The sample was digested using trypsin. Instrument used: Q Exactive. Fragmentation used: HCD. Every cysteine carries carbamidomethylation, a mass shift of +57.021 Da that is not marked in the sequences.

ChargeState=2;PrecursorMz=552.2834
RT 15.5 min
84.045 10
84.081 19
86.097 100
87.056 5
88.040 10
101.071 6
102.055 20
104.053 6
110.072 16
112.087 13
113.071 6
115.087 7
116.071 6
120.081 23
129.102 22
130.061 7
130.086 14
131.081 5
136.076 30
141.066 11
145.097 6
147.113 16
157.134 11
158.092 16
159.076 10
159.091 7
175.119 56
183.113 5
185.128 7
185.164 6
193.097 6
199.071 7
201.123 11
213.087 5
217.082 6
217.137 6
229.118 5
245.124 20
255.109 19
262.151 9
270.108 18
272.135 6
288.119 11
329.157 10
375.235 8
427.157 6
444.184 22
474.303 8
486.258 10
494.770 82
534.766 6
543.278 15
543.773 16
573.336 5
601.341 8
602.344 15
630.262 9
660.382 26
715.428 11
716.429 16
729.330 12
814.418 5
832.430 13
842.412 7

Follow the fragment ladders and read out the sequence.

Precursor m/z 552.2834 at 2+ works out to 1102.552 Da neutral mass.

Reading the y ions from the C-terminus, with water plus a proton (19.018) as the start:
y1 175.119: +156.101 = R
y2 262.151: +87.032 = S
y3 375.235: +113.084 = L/I
y4 474.303: +99.068 = V
y5 660.382: +186.079 = W
y7 832.430: +172.048 = a gap that fits D + G (order open)
MH+ exceeds the last y ion by 271.13, corresponding to a gap that fits D + R (order open)

b series | from N-terminus | start H+ (1.007):
b2 272.135: +271.128 = a gap that fits D + R (order open)
b3 329.157: +57.022 = G
b4 444.184: +115.027 = D
b5 630.262: +186.078 = W
b6 729.330: +99.068 = V
b7 842.412: +113.082 = L/I
From the last b ion to the whole peptide (MH+ - H2O): 243.14 = a gap that fits D + K, or R + S (order open)

Sequence with mass gaps: [271.128 Da]GDWVLSR. Read L as L or I.

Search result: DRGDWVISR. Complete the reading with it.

271.128 = DR (calculated 271.128)
The whole peptide comes to 1102.552 Da, against 1102.552 measured.

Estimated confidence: high, 99%
Peak labels: imm L/I (86.10), y8²⁺ (494.77), y1 (175.12), y5 (660.38), b4 (444.18), y2-NH3 (245.12), b2-NH3 (255.11), precursor-NH3²⁺ (543.77), y1-NH3 (158.09), precursor-H2O²⁺ (543.28), imm R-NH3 (112.09), y7 (832.43), b6 (729.33), internal IS (201.12), b3 (329.16), a1 (88.04), y8-NH3²⁺ (486.26), y2 (262.15), b5 (630.26), y3 (375.24), y4 (474.30), b7 (842.41), imm W (159.09), b2 (272.14), b4-NH3 (427.16), internal IS-H2O (183.11), y7-H2O (814.42)